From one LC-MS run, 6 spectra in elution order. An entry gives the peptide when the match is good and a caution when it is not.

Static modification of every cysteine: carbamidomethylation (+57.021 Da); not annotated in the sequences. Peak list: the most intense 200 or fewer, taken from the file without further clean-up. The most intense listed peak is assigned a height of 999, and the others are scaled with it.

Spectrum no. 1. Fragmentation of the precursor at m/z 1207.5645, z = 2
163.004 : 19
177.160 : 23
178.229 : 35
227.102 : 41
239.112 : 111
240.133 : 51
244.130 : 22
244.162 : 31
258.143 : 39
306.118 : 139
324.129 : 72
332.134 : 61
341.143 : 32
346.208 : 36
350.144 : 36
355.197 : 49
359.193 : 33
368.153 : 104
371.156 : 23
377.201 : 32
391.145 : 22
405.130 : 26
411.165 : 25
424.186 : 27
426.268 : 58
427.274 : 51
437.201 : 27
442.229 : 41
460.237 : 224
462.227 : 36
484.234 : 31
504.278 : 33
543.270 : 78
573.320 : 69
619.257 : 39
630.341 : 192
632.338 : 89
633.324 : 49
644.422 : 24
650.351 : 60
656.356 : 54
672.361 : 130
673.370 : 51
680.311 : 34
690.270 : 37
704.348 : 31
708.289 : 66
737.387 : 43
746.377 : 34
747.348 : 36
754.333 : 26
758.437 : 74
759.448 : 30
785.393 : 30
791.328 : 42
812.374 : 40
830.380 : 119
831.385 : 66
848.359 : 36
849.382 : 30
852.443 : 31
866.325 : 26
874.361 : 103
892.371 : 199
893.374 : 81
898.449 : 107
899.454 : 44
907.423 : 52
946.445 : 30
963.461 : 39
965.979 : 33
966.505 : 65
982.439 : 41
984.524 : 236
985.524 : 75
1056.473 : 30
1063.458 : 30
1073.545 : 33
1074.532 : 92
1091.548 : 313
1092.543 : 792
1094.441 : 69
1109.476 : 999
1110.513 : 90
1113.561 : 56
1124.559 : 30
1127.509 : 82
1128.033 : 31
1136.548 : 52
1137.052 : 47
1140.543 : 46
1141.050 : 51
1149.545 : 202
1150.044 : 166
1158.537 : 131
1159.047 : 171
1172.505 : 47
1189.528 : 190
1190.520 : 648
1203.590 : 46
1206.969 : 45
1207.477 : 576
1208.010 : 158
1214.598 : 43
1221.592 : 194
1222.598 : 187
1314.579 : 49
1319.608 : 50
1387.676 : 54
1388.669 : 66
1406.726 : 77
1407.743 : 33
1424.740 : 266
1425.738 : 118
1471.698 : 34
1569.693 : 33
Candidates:
* HTEPNETT[+79.9663]PLTEPEKGPVETK (prob. 80%)
* HTEPNET[+79.9663]TPLTEPEKGPVETK (prob. 20%)
Too few site-determining ions to place the modification firmly.
Marked peaks for the first candidate: 377.201 is y3, 573.320 is y5, 630.341 is y6, 758.437 is y7, 984.524 is y9, 1113.561 is y10, 1424.740 is y13, 239.112 is b2, 368.153 is b3, 708.289 is b6, 359.193 is y3-H2O, 1406.726 is y13-H2O, 350.144 is b3-H2O, 690.270 is b6-H2O, 791.328 is b7-H2O, 892.371 is b8-H3PO4, 893.374 is b8-H3PO4 iso1, 985.524 is y9 iso1, 1425.738 is y13 iso1

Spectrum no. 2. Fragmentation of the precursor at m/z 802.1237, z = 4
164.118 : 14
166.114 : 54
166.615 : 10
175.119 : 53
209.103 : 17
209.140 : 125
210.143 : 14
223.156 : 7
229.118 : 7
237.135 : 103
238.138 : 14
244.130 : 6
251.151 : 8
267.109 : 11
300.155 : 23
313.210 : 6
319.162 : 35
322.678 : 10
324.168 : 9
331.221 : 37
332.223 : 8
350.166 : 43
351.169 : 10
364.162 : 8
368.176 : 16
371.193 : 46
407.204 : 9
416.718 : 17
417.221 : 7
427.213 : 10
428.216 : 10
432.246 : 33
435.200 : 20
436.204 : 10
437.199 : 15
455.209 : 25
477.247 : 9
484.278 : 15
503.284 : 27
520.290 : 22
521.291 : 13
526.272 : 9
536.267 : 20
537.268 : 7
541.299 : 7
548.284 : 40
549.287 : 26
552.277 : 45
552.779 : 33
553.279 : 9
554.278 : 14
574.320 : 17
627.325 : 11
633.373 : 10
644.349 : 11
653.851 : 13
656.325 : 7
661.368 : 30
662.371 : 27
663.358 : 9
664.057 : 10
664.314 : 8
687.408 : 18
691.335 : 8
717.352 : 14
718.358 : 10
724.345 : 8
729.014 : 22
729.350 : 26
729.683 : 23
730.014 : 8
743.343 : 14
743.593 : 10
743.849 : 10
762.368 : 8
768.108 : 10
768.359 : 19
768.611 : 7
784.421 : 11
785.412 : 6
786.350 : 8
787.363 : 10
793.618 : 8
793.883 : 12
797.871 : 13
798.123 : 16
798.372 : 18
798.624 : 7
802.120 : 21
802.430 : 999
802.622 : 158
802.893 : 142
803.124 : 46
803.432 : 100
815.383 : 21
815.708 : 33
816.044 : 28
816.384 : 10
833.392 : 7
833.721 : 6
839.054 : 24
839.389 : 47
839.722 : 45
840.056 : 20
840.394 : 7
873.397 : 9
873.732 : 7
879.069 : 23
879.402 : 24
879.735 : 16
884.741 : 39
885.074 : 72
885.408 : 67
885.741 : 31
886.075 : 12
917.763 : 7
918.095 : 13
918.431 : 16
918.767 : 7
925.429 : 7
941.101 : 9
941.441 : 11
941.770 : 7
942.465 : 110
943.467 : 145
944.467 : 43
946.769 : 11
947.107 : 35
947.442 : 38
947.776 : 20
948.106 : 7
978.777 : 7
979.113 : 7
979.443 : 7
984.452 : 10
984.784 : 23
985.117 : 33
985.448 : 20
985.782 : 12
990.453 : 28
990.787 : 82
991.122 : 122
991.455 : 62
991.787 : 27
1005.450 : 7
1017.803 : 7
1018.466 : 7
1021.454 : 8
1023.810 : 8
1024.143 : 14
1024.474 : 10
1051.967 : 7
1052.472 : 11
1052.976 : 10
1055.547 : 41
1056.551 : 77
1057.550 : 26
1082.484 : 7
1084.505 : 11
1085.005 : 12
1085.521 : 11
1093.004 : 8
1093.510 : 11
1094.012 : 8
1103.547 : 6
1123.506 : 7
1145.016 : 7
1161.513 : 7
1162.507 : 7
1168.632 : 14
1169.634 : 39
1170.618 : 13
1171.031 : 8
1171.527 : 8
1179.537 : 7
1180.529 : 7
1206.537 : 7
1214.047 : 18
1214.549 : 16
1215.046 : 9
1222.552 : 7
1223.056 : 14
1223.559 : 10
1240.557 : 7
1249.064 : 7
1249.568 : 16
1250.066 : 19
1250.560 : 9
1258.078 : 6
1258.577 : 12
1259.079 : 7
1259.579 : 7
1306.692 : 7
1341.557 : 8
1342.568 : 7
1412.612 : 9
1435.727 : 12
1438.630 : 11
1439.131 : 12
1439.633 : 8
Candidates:
* HVMSVHASGDASHTARDEVDAAESTPTDRR (prob. 90%)
Theoretical neutral mass: 3204.4603 Da; Cleavages seen: 12 of 29
Marked peaks: 175.119 is y1, 331.221 is y2, 166.114 is y2^2, 644.349 is y5, 322.678 is y5^2, 416.718 is y7^2, 1103.547 is y10, 552.277 is y10^2, 729.014 is y20^3, 1222.552 is y23^2, 1258.078 is y24^2, 839.054 is y24^3, 884.741 is y25^3, 917.763 is y26^3, 946.769 is y27^3, 990.453 is y28^3, 237.135 is b2, 368.176 is b3, 455.209 is b4, 554.278 is b5, 691.335 is b6, 762.368 is b7, 1021.454 is b10, 1051.967 is b20^2, 313.210 is y2-H2O, 627.325 is y5-NH3, 943.467 is y8-H2O, 1084.505 is y20-NH3^2, 1214.047 is y23-NH3^2, 1249.064 is y24-H2O^2, 1249.568 is y24-NH3^2, 350.166 is b3-H2O, 437.199 is b4-H2O, 536.267 is b5-H2O, 1161.513 is b12-H2O, 209.140 is a2, 427.213 is a4, 797.871 is p-NH3^4, 802.120 is p^4, 209.103 is int HA, 229.118 is int EV, 300.155 is int TPT, 324.168 is int SVH, 166.615 is y2^2 iso1, 210.143 is a2 iso1, 238.138 is b2 iso1, 332.223 is y2 iso1, 351.169 is b3-H2O iso1, 417.221 is y7^2 iso1, 537.268 is b5-H2O iso1, 552.779 is y10^2 iso1, 553.279 is y10^2 iso2, 729.350 is y20^3 iso1, 729.683 is y20^3 iso2, 730.014 is y20^3 iso3, 798.123 is p-NH3^4 iso1, 798.372 is p-NH3^4 iso2, 798.624 is p-NH3^4 iso3, 839.389 is y24^3 iso1, 839.722 is y24^3 iso2, 840.056 is y24^3 iso3, 885.074 is y25^3 iso1, 885.408 is y25^3 iso2, 885.741 is y25^3 iso3, 918.095 is y26^3 iso1, 918.431 is y26^3 iso2, 918.767 is y26^3 iso3, 944.467 is y8-H2O iso1, 990.787 is y28^3 iso1, 991.122 is y28^3 iso2, 991.455 is y28^3 iso3, 1052.472 is b20^2 iso1, 1052.976 is b20^2 iso2, 1085.005 is y20-NH3^2 iso1, 1162.507 is b12-H2O iso1, 1214.549 is y23-NH3^2 iso1, 1215.046 is y23-NH3^2 iso2, 1223.056 is y23^2 iso1, 1223.559 is y23^2 iso2, 1250.066 is y24-NH3^2 iso1, 1250.560 is y24-NH3^2 iso2, 1258.577 is y24^2 iso1, 1259.079 is y24^2 iso2, 1259.579 is y24^2 iso3
Likely interfering peptide: APEHIIPQPTQTDR (2+), giving 435.200 is b4, 548.284 is b5, 661.368 is b6, 717.352 is y6, 942.465 is y8, 1055.547 is y9, 1168.632 is y10

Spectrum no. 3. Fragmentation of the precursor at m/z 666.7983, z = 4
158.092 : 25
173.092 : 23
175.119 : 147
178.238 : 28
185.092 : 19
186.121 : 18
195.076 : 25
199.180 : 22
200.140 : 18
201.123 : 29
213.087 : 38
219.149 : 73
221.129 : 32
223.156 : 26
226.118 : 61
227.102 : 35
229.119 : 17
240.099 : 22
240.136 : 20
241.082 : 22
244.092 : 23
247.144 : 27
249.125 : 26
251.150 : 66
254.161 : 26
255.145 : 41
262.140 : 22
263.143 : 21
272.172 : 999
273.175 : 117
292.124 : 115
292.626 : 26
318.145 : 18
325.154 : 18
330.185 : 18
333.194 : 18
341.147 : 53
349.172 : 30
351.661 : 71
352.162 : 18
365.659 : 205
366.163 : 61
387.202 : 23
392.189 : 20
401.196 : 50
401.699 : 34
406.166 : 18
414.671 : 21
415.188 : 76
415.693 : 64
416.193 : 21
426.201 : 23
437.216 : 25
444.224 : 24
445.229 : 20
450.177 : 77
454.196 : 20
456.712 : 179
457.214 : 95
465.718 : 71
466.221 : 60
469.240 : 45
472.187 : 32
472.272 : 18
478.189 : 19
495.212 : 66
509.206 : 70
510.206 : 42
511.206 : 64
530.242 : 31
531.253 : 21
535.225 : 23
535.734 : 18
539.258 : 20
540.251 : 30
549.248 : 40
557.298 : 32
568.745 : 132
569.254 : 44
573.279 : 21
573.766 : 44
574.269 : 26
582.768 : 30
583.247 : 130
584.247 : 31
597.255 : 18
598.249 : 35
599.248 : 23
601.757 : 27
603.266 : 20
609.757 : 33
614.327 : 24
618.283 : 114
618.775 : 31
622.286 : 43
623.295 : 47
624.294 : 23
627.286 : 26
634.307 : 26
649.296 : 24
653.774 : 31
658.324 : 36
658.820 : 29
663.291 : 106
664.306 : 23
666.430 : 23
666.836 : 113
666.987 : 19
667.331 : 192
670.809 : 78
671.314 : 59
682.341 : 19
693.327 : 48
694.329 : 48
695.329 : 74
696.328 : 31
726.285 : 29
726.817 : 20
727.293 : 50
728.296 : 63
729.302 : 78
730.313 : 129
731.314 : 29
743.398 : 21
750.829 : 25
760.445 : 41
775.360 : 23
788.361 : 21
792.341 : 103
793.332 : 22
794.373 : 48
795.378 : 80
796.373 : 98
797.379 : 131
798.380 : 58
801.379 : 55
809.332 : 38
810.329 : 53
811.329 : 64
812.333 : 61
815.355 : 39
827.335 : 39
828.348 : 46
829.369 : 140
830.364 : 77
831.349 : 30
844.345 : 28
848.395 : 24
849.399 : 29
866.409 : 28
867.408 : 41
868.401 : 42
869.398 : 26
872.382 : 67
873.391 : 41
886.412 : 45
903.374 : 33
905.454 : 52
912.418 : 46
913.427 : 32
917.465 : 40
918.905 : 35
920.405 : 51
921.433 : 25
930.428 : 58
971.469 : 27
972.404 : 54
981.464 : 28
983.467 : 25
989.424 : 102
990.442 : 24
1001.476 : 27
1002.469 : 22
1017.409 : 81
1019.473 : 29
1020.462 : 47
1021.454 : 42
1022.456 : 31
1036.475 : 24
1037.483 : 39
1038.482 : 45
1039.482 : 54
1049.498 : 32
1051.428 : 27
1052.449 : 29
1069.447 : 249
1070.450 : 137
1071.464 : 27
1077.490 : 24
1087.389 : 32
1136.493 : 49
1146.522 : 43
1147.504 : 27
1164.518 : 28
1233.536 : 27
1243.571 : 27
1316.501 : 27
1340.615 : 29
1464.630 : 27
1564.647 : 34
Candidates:
* RCHEFVTFSCPGADKGPDTDDPR (prob. 99%)
Theoretical neutral mass: 2663.1493 Da; Cleavages seen: 15 of 22
Marked peaks: 175.119 is y1, 272.172 is y2, 387.202 is y3, 603.266 is y5, 815.355 is y7, 872.382 is y8, 1243.571 is y12, 622.286 is y12^2, 1340.615 is y13, 670.809 is y13^2, 750.829 is y14^2, 454.196 is b3, 583.247 is b4, 292.124 is b4^2, 730.313 is b5, 365.659 is b5^2, 829.369 is b6, 415.188 is b6^2, 930.428 is b7, 465.718 is b7^2, 1077.490 is b8, 539.258 is b8^2, 1164.518 is b9, 582.768 is b9^2, 158.092 is y1-NH3, 254.161 is y2-H2O, 255.145 is y2-NH3, 549.248 is y10-H2O^2, 912.418 is b7-H2O, 456.712 is b7-H2O^2, 530.242 is b8-H2O^2, 1146.522 is b9-H2O, 1147.504 is b9-NH3, 573.766 is b9-H2O^2, 653.774 is b10-H2O^2, 426.201 is a3, 801.379 is a6, 1049.498 is a8, 185.092 is int PD-CO, 201.123 is int VT, 213.087 is int PD, 219.149 is int FV-CO, 221.129 is int TF-CO, 226.118 is int PGA, 244.092 is int GAD, 247.144 is int FV, 249.125 is int TF, 341.147 is int PGAD, 469.240 is int PGADK, 273.175 is y2 iso1, 292.626 is b4^2 iso1, 366.163 is b5^2 iso1, 415.693 is b6^2 iso1, 416.193 is b6^2 iso2, 457.214 is b7-H2O^2 iso1, 466.221 is b7^2 iso1, 574.269 is b9-H2O^2 iso1, 584.247 is b4 iso1, 671.314 is y13^2 iso1, 731.314 is b5 iso1, 873.391 is y8 iso1, 913.427 is b7-H2O iso1
Likely interfering peptide: HLDACETMGNATAICSDK (3+), giving 251.150 is b2, 262.140 is y2, 349.172 is y3, 437.216 is b4, 509.206 is y4, 693.327 is y6, 726.285 is b6, 794.373 is y7, 827.335 is b7, 1036.475 is y10

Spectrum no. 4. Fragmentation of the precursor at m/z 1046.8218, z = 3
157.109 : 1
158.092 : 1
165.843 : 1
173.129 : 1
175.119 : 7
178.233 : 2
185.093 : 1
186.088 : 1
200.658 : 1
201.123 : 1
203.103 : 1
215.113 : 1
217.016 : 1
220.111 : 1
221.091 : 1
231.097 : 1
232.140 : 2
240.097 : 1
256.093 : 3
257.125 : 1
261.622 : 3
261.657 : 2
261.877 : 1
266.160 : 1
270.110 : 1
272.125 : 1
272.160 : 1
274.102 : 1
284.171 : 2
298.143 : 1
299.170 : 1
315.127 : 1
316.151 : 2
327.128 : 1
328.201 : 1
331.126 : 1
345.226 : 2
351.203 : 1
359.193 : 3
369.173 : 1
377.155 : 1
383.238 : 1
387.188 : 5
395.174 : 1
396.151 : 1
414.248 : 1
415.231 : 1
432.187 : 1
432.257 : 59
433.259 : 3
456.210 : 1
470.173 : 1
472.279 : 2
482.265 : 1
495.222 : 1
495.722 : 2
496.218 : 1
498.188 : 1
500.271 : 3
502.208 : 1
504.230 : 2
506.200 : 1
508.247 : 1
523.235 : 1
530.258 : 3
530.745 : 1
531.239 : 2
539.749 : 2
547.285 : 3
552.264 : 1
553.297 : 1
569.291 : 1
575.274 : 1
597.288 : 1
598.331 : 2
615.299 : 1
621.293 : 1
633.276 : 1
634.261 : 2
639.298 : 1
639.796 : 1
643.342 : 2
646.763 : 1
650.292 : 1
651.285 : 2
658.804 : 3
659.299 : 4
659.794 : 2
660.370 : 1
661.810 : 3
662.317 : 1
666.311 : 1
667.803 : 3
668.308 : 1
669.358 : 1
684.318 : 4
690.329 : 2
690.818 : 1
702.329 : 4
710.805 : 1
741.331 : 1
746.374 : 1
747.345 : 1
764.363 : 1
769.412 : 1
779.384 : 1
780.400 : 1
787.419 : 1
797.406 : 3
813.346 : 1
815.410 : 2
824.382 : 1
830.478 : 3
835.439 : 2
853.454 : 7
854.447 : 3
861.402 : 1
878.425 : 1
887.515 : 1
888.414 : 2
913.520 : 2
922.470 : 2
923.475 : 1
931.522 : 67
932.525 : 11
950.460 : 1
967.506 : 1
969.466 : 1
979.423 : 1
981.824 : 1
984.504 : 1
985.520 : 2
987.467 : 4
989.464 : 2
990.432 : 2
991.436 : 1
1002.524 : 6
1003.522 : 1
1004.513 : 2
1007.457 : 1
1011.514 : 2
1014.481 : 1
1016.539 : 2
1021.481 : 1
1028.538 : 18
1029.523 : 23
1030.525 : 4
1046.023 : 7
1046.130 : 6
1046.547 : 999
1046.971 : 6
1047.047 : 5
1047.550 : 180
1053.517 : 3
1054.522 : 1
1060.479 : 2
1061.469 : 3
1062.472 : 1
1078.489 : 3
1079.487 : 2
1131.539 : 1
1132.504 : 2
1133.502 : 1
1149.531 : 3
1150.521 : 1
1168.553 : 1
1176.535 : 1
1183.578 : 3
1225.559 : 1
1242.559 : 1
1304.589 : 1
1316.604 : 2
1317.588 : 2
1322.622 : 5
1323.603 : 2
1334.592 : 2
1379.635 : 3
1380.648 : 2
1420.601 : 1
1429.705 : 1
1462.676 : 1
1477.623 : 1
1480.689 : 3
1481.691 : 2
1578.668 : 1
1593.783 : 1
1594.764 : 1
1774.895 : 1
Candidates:
* QQHEQLNEAAQGILTGPGDMS[+79.9663]PSASQVHK (prob. 98%)
Theoretical neutral mass: 3137.4237 Da; Cleavages seen: 18 of 28
Marked peaks: 284.171 is y2, 383.238 is y3, 598.331 is y5, 669.358 is y6, 853.454 is y8, 1420.601 is y13, 710.805 is y13^2, 1477.623 is y14, 1578.668 is y15, 257.125 is b2, 523.235 is b4, 651.285 is b5, 764.363 is b6, 878.425 is b7, 1007.457 is b8, 504.230 is b8^2, 1078.489 is b9, 539.749 is b9^2, 1149.531 is b10, 575.274 is b10^2, 639.298 is b11^2, 1334.592 is b12, 667.803 is b12^2, 266.160 is y2-H2O, 835.439 is y8-H2O, 922.470 is y9-H3PO4, 502.208 is y9-NH3^2, 1053.517 is y10-H3PO4, 1168.553 is y11-H3PO4, 1225.559 is y12-H3PO4, 1322.622 is y13-H3PO4, 661.810 is y13-H3PO4^2, 1379.635 is y14-H3PO4, 690.329 is y14-H3PO4^2, 1480.689 is y15-H3PO4, 1593.783 is y16-H3PO4, 240.097 is b2-NH3, 377.155 is b3-NH3, 506.200 is b4-NH3, 633.276 is b5-H2O, 634.261 is b5-NH3, 747.345 is b6-NH3, 990.432 is b8-NH3, 495.222 is b8-H2O^2, 495.722 is b8-NH3^2, 1060.479 is b9-H2O, 1061.469 is b9-NH3, 530.745 is b9-H2O^2, 531.239 is b9-NH3^2, 1132.504 is b10-NH3, 1316.604 is b12-H2O, 1317.588 is b12-NH3, 658.804 is b12-H2O^2, 659.299 is b12-NH3^2, 1429.705 is b13-H2O, 270.110 is int PGD, 272.125 is int EAA, 272.160 is int LTG, 299.170 is int QGI, 327.128 is int GPGD, 639.796 is b11^2 iso1, 662.317 is y13-H3PO4^2 iso1, 668.308 is b12^2 iso1, 923.475 is y9-H3PO4 iso1, 991.436 is b8-NH3 iso1, 1054.522 is y10-H3PO4 iso1, 1062.472 is b9-NH3 iso1, 1079.487 is b9 iso1, 1133.502 is b10-NH3 iso1, 1380.648 is y14-H3PO4 iso1, 1481.691 is y15-H3PO4 iso1

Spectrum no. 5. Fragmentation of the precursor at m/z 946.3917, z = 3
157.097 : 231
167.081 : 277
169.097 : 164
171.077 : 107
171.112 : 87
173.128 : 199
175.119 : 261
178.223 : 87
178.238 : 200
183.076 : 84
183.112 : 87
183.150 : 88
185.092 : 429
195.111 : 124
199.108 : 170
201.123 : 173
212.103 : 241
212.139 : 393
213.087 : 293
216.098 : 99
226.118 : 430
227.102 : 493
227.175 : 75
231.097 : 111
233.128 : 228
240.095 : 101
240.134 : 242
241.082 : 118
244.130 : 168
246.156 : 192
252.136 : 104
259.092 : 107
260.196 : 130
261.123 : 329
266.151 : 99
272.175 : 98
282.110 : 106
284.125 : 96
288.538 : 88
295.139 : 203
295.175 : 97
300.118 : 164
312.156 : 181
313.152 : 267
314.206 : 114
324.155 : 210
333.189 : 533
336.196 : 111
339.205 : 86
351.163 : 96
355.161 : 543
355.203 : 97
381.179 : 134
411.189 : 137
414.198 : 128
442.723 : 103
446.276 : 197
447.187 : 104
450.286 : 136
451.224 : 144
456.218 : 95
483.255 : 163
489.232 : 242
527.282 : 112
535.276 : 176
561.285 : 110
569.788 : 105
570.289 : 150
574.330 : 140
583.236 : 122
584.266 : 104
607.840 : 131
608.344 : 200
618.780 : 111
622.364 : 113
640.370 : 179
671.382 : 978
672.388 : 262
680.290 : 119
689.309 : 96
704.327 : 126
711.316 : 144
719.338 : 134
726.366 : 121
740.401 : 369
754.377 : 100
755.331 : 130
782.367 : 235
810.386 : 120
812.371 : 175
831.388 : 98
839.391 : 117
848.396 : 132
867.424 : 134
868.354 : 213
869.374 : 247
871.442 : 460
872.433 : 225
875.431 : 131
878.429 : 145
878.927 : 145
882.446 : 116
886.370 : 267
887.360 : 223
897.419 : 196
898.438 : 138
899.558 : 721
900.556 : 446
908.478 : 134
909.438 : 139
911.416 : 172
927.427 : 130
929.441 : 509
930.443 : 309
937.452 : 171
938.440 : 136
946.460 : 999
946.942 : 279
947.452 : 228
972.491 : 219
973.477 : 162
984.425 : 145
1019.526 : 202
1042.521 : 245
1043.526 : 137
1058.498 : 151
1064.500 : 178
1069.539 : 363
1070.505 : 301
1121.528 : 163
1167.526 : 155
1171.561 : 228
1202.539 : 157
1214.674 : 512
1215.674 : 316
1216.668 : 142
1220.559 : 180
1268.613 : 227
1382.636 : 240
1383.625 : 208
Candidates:
* GPPEGSETMPYIDES[+79.9663]PTMS[+79.9663]PQLSAR (prob. 98%)
Theoretical neutral mass: 2836.1374 Da; Cleavages seen: 11 of 24
Marked peaks: 175.119 is y1, 246.156 is y2, 333.189 is y3, 446.276 is y4, 574.330 is y5, 671.382 is y6, 336.196 is y6^2, 1167.526 is y10, 584.266 is y10^2, 252.136 is b3, 381.179 is b4, 755.331 is b8, 886.370 is b9, 740.401 is y7-H3PO4, 411.189 is y7-NH3^2, 871.442 is y8-H3PO4, 972.491 is y9-H3PO4, 1069.539 is y10-H3PO4, 535.276 is y10-H3PO4^2, 618.780 is y11-H3PO4^2, 927.427 is y16-H3PO4^2, 868.354 is b9-H2O, 284.125 is int PEG, 324.155 is int PPE, 339.205 is int PQL, 489.232 is int PYID, 672.388 is y6 iso1

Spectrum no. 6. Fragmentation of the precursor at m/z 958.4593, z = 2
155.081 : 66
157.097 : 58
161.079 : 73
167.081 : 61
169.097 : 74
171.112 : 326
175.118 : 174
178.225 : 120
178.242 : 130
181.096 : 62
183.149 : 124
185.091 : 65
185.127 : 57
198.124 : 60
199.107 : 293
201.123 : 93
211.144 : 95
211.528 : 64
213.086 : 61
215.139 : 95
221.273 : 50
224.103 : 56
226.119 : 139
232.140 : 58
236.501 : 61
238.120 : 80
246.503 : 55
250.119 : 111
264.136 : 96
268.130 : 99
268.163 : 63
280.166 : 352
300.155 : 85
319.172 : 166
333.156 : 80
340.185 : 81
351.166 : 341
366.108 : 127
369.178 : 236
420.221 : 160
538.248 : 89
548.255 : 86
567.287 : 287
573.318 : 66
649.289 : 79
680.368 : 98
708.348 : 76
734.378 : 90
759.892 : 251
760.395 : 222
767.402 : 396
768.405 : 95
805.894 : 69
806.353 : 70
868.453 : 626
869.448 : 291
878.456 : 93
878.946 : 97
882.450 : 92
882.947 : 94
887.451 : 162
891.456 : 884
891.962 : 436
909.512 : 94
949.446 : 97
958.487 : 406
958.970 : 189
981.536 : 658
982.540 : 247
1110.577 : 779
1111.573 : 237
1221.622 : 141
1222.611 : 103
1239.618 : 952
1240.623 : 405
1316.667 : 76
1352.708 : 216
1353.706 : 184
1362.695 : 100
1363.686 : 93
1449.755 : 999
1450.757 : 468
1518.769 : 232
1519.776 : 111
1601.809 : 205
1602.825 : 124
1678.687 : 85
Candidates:
* TPTS[+79.9663]PLEELTSLFTSGR (prob. 99%)
Theoretical neutral mass: 1914.8976 Da; Cleavages seen: 15 of 16
Marked peaks: 175.118 is y1, 232.140 is y2, 319.172 is y3, 420.221 is y4, 567.287 is y5, 680.368 is y6, 767.402 is y7, 868.453 is y8, 981.536 is y9, 1110.577 is y10, 1239.618 is y11, 1352.708 is y12, 1449.755 is y13, 199.107 is b2, 300.155 is b3, 1518.769 is y14-H3PO4, 759.892 is y14-H3PO4^2, 181.096 is b2-H2O, 369.178 is b4-H3PO4, 708.348 is b7-H3PO4, 171.112 is a2, 949.446 is p-H2O^2, 183.149 is int PL-CO, 201.123 is int SL, 211.144 is int PL, 215.139 is int LT, 340.185 is int PLE, 366.108 is int PTS[+79.9663], 760.395 is y14-H3PO4^2 iso1, 768.405 is y7 iso1, 982.540 is y9 iso1, 1111.573 is y10 iso1, 1240.623 is y11 iso1, 1353.706 is y12 iso1, 1450.757 is y13 iso1, 1519.776 is y14-H3PO4 iso1

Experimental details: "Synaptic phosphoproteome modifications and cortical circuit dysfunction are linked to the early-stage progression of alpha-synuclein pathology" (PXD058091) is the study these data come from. Species of origin: Mus musculus. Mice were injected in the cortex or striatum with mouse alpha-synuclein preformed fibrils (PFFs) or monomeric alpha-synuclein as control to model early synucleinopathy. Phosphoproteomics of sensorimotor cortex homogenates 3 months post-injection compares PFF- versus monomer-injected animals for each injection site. Sample details: strain: C57; material: sensorimotor cortex homogenate; treatment: alpha-synuclein preformed fibrils; time: 3 months post-injection; extract: phosphopeptide enrichment (PolyMAC). Digested with trypsin. Mass spectrometer: Orbitrap Fusion Lumos. Fragmentation method: HCD.